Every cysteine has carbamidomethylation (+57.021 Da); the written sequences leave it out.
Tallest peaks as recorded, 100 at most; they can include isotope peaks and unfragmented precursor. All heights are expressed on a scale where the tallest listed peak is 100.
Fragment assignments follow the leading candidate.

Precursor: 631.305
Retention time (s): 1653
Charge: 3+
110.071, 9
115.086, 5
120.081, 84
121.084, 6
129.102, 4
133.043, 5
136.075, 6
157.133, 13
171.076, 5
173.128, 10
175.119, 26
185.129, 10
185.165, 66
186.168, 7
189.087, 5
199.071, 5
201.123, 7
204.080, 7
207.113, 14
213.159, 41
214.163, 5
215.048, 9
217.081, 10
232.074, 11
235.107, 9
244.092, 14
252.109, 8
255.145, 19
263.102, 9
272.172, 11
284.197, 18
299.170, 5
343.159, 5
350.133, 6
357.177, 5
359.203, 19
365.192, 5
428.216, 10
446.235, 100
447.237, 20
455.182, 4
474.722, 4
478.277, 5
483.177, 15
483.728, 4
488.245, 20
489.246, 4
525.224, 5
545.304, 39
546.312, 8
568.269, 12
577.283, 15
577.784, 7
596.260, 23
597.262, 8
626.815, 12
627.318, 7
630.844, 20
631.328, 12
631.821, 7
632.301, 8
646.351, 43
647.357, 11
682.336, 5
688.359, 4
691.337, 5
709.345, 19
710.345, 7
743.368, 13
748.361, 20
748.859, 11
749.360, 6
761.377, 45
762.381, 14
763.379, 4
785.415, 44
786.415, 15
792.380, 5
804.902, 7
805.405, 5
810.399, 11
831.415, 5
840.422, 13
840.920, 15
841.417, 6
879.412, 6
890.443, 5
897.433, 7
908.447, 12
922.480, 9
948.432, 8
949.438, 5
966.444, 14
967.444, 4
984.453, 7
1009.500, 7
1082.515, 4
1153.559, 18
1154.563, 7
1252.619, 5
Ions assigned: [(175.119, "y1 +R"), (272.172, "y2 +P"), (359.203, "y3 +S"), (446.235, "y4 +S"), (545.304, "y5 +V"), (646.351, "y6 +T"), (761.377, "y7 +D"), (908.447, "y8 +F"), (1082.515, "y10 +SS"), (232.074, "b2 +AC"), (483.177, "b5 +GGH"), (596.260, "b6 +I"), (709.345, "b7 +L"), (810.399, "b8 +T"), (984.453, "b10 +SS"), (255.145, "y2-NH3"), (743.368, "y7-H2O"), (890.443, "y8-H2O"), (691.337, "b7-H2O"), (792.380, "b8-H2O"), (879.412, "b9-H2O"), (966.444, "b10-H2O"), (483.728, "b10-H2O++"), (204.080, "a2"), (455.182, "a5"), (568.269, "a6"), (171.076, "int. TS-H2O"), (173.128, "int. TV-CO"), (189.087, "int. TS"), (199.071, "int. DT-H2O"), (201.123, "int. TV"), (207.113, "int. SF-CO"), (217.081, "int. DT"), (235.107, "int. SF"), (252.109, "int. GGH"), (263.102, "int. FD"), (350.133, "int. SFD"), (365.192, "int. GGHI"), (110.071, "imm. H"), (120.081, "imm. F"), (133.043, "imm. C(cam)"), (121.084, "imm. F M+1"), (447.237, "y4 M+1"), (546.312, "y5 M+1"), (597.262, "b6 M+1"), (647.357, "y6 M+1"), (710.345, "b7 M+1"), (762.381, "y7 M+1"), (763.379, "y7 M+2"), (967.444, "b10-H2O M+1")]
Top candidate: ACGGHILTSSFDTVSSPR
Probability correct: 0.99
Other candidates: -
Share of listed intensity explained: 57% | Backbone bonds with an ion: 13 of 17 | Source protein: Cubilin (CUBN, O60494) | Residues: 1619-1636 | Residues whose order the peaks leave open: A1-C2, G3-H5
Looks chimeric with: VIAINEVGSSHPSLPSER/3 at m/z 631.33, with b2 213.159, b3 284.197, y4 488.245, y6 688.359, y7 785.415, y9 1009.500, y11 1153.559, y12 1252.619

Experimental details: Sample organism: Homo sapiens. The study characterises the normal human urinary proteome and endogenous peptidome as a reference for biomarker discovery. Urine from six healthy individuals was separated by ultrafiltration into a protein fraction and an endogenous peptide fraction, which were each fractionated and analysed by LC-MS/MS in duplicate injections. Recorded for this sample: material: urine; clinical group: healthy; extract: protein fraction (ultrafiltration retentate, digested); fraction: fraction 6; method: LC-MS/MS, Q Exactive. The spectra were recorded with HCD fragmentation.